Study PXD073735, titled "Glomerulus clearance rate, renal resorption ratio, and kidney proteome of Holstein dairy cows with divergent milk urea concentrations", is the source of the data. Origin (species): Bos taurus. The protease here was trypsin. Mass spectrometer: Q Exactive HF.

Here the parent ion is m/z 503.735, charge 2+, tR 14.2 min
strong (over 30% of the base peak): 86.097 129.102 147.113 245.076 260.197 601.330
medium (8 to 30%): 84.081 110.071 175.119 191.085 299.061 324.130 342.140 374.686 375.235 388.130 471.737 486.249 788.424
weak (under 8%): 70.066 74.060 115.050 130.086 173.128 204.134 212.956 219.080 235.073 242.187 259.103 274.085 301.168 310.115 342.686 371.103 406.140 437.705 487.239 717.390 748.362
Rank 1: GGGSM[Oxidation]PESLR
Posterior probability: 99%
Other candidates: none close
Share of listed intensity explained: 45%
Bond coverage: 5 of 9
Protein match: UDP-glucose 4-epimerase (GALE, Q3T105)
Position in protein: 41-50
Neutral mass: 1005.455 Da
Ions assigned: immonium P at 70.066, immonium L/I at 86.097, b2 at 115.050, y1 at 175.119, b4 at 259.103, y5^2 at 301.168, b5-CH4SO at 342.140, y6-CH4SO^2 at 342.686, y6^2 at 374.686, y3 at 375.235, b5-H2O at 388.130, b5 at 406.140, y8-H2O^2 at 437.705, precursor-CH4SO^2 at 471.737, y5 at 601.330, y6 at 748.362